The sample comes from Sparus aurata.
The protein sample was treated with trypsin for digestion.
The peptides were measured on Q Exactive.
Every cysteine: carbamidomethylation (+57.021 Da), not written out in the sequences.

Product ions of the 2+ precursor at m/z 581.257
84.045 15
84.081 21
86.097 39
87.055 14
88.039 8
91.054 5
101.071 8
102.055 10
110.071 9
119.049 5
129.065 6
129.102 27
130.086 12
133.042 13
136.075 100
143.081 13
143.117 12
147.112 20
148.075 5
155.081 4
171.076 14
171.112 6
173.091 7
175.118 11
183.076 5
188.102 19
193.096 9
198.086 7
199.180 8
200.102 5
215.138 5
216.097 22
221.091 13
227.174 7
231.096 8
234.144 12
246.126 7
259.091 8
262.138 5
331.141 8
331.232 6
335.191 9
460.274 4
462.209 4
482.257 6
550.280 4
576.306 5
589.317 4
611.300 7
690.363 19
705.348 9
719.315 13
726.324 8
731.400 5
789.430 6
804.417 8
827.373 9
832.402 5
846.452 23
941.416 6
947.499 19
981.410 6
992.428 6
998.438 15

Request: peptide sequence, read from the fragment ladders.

Taking the precursor at m/z 581.257 with its charge of 2+, we get a neutral mass of 1160.499 Da.

Start at 19.018 (water plus a proton) and follow the y series from the C-terminus:
y1 147.112: +128.094 = K
y2 234.144: +87.032 = S
y3 335.191: +101.047 = T
y4 482.257: +147.066 = F
y5 611.300: +129.043 = E
y6 726.324: +115.024 = D
y7 827.373: +101.049 = T
y8 941.416: +114.043 = N
y9 998.438: +57.022 = G
Last y -> MH+ (whole peptide): 163.07 = Y

The matched peptide is YGNTDEFTSK, calculated mass 1160.499 Da.

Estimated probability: 0.99
Explained peaks: [(84.045, "immonium E-H2O"), (84.081, "immonium K-NH3"), (87.055, "immonium N"), (88.039, "immonium D"), (102.055, "immonium E"), (129.102, "y1-H2O"), (130.086, "y1-NH3"), (136.075, "immonium Y"), (147.112, "y1"), (193.096, "a2"), (221.091, "b2"), (234.144, "y2"), (335.191, "y3"), (462.209, "y8-H2O 2+"), (482.257, "y4"), (611.300, "y5"), (726.324, "y6"), (827.373, "y7"), (941.416, "y8"), (981.410, "y9-NH3"), (998.438, "y9")]
Likely also present: NTTGVTEEALK, 2+, precursor 581.80. Ions: b2 216.097, y3 331.232, y4 460.274, y5 589.317, y6 690.363, y7 789.430, y8 846.452, y9 947.499